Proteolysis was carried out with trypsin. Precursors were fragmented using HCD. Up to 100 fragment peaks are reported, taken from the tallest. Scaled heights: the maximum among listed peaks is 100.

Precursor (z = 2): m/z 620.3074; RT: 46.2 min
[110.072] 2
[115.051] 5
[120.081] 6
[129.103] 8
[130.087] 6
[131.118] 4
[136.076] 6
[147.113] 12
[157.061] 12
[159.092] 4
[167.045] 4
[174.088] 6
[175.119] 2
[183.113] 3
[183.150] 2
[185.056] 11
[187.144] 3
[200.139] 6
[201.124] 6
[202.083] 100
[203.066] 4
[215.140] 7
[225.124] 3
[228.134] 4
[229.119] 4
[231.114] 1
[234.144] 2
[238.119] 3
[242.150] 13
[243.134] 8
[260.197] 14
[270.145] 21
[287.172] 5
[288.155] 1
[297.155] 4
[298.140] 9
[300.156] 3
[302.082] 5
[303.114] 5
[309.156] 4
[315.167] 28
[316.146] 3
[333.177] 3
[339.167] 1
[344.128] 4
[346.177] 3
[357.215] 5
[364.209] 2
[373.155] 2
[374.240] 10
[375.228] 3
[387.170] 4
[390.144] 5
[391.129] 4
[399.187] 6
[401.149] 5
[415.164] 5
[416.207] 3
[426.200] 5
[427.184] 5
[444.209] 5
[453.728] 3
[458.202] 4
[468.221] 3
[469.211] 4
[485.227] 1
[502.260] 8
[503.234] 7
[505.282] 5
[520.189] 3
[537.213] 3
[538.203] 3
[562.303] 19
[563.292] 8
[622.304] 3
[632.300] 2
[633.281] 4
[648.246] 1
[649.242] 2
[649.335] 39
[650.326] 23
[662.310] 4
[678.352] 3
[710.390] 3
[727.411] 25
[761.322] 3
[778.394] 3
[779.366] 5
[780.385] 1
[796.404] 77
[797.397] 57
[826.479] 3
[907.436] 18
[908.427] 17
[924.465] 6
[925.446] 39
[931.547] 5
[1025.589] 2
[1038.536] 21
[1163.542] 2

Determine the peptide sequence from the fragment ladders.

The neutral mass is 1238.600 Da for the 2+ precursor at m/z 620.3074.

y ladder (C-terminus first), start = water + proton (19.018):
y1 147.113: +128.095 = K
y2 260.197: +113.084 = L/I
y3 374.240: +114.043 = N
y4 505.282: +131.042 = M
y5 562.303: +57.021 = G
y6 649.335: +87.032 = S
y7 796.404: +147.069 = F
y8 925.446: +129.042 = tentatively E
y9 1038.536: +113.090 = L/I
Step from the final y ion to the whole peptide (MH+): 201.07 = a gap that could be N + S

b series (read from the N-terminus; start 1.007, a proton):
b2 202.083: +201.076 = a gap that could be N + S
b3 315.167: +113.084 = L/I
b4 444.209: +129.042 = tentatively E

Together the steps give <201.076>L<129.042>FSGMNLK, with each open stretch written as its mass. L is written for L/I.

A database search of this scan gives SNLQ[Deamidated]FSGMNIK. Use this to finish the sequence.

201.076 Da is SN, whose residues add up to 201.075.
129.042 Da is Q[Deamidated], whose residues add up to 129.043.
Its calculated mass is 1238.597 Da, and the precursor gives 1238.600.

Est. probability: 0.99
Labelled peaks: 202.083 b2, 796.404 y7, 925.446 y8, 649.335 y6, 315.167 b3, 1038.536 y9, 562.303 y5, 907.436 y8-H2O, 908.427 y8-NH3, 260.197 y2, 147.113 y1, 185.056 b2-NH3, 374.240 y3, 298.140 b3-NH3, 243.134 int LQ[Deamidated], 129.103 y1-H2O, 215.140 int LQ[Deamidated]-CO, 130.087 y1-NH3, 174.088 a2, 120.081 imm. F, 200.139 int NL-CO, 444.209 b4, 426.200 b4-H2O, 390.144 int SGMN, 287.172 a3, 505.282 y4, 357.215 y3-NH3, 303.114 int GMN, 427.184 b4-NH3, 297.155 b3-H2O, 228.134 int NL, 778.394 y7-H2O